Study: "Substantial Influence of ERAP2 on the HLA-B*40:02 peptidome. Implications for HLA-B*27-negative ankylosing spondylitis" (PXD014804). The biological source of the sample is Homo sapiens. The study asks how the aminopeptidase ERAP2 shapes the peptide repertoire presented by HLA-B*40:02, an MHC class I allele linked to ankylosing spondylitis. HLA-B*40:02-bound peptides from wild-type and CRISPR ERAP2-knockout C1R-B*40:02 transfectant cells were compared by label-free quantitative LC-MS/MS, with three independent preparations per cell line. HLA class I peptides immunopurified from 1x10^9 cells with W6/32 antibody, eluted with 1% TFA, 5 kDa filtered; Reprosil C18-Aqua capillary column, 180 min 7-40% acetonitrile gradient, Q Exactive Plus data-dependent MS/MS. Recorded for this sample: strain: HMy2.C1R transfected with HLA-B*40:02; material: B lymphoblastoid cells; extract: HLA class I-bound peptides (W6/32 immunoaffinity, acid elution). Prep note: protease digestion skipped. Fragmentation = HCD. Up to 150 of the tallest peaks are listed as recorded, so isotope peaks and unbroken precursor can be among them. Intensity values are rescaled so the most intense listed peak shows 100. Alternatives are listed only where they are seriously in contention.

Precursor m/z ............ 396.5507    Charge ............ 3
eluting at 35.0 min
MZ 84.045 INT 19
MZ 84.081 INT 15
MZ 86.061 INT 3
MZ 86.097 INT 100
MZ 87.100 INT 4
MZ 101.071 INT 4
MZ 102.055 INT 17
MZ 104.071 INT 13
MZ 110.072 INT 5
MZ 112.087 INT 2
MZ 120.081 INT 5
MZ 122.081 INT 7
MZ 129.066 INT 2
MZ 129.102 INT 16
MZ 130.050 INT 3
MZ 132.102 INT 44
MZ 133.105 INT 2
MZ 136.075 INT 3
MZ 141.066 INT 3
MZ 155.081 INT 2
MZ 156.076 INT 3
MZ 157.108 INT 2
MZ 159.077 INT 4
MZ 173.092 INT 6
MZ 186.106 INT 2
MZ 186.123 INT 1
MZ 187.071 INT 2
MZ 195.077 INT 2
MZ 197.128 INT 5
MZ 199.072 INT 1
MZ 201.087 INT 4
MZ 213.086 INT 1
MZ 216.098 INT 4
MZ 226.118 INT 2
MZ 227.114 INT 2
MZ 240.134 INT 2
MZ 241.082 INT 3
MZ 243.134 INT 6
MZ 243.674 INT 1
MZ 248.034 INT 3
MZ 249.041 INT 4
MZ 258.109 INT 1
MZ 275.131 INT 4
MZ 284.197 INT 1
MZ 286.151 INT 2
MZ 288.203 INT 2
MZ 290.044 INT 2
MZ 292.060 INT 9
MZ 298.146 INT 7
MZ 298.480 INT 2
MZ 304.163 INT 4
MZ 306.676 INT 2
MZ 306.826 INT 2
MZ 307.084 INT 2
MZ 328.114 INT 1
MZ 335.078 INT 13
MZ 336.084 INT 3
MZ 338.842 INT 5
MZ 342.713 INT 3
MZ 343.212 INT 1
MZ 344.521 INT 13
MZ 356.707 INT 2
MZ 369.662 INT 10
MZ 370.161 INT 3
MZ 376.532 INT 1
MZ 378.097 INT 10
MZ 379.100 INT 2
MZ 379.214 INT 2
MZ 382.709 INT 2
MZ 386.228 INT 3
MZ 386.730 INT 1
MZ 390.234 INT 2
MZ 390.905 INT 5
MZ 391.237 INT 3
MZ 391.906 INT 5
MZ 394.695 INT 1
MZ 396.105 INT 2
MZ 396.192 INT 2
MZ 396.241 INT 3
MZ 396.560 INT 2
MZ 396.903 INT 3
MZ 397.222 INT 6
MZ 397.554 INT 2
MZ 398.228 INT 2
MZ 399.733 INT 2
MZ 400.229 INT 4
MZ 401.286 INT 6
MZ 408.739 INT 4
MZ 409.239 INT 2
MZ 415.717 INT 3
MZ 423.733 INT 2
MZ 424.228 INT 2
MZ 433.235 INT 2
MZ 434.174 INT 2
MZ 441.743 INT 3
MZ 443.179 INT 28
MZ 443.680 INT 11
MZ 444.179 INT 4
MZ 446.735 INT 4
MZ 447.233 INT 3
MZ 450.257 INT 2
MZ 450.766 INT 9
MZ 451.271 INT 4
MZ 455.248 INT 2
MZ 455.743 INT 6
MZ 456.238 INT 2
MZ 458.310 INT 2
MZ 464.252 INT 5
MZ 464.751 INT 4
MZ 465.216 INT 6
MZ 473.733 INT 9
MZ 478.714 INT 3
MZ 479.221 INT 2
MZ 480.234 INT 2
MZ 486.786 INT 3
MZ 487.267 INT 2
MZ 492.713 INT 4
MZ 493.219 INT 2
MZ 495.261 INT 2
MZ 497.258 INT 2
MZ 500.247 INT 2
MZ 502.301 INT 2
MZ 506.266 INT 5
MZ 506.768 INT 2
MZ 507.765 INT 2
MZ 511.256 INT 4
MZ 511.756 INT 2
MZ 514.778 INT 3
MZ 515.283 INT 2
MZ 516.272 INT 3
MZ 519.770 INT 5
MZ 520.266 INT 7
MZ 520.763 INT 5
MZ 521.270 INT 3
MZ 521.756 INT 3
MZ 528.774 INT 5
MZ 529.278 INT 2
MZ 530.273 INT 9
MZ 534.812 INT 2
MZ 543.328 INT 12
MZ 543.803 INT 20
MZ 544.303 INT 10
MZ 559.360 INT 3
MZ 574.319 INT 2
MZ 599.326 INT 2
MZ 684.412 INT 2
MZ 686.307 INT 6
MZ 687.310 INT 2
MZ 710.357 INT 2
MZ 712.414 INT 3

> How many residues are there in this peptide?
10 residues.

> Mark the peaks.
84.05 is immonium E-18, 84.08 is immonium K-17, 86.10 is immonium L/I, 87.10 is immonium L/I M+1, 101.07 is immonium Q, 102.06 is immonium E, 112.09 is immonium R-17, 132.10 is y1, 133.11 is y1 M+1, 173.09 is a2, 201.09 is b2, 243.13 is y2-18, 356.71 is b6^2, 400.23 is b7^2, 455.25 is b8-18^2, 455.74 is b8-17^2, 464.25 is b8^2, 464.75 is b8^2 M+1, 519.77 is b9-18^2, 520.27 is b9-17^2, 520.76 is b9-17^2 M+1, 521.27 is b9-17^2 M+2, 528.77 is b9^2, 529.28 is b9^2 M+1, 599.33 is b5, 684.41 is a6, 712.41 is b6

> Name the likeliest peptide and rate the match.
AERKNISQEL (0.98)